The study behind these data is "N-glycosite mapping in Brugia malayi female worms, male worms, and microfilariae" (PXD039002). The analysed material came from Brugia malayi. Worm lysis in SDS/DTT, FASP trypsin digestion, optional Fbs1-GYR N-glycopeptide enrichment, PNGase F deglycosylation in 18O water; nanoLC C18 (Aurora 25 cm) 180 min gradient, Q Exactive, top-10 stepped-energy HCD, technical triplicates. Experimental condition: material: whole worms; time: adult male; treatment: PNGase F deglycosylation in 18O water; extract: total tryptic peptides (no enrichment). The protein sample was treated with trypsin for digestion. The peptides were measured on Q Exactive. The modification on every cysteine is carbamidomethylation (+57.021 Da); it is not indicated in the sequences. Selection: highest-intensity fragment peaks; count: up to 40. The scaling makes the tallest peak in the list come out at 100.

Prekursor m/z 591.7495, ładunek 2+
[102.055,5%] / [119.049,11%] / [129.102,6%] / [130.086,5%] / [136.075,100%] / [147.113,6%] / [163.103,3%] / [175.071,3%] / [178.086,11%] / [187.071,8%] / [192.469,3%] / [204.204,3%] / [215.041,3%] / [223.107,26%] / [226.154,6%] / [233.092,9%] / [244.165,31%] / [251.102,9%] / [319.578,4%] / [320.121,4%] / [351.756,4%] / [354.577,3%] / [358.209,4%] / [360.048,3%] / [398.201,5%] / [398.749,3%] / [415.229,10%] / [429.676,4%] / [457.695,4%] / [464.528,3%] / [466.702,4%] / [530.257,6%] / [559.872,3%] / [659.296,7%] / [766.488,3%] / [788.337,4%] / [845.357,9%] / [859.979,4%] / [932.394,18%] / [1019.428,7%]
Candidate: YSSGEEDGNPK
Confidence: 0.99
Mods: none
Calculated monoisotopic mass: 1181.4837 Da
Error: +0.7 ppm
Intensity explained: 81%
Bond coverage: 10 of 10
Taxon: Brugia malayi
Precursor neutral mass: 1181.484 Da
Order not fixed by the main ion series: none
Matched peaks:
102.055 → imm E
129.102 → y1-H2O
130.086 → y1-NH3
136.075 → imm Y
147.113 → y1
175.071 → internal SS
187.071 → internal GE
223.107 → a2
226.154 → y2-H2O
233.092 → b2-H2O
244.165 → y2
251.102 → b2
320.121 → b3-H2O
358.209 → y3
398.201 → y4-NH3
415.229 → y4
457.695 → y9-H2O^2
466.702 → y9^2
530.257 → y5
659.296 → y6
788.337 → y7
845.357 → y8
932.394 → y9
1019.428 → y10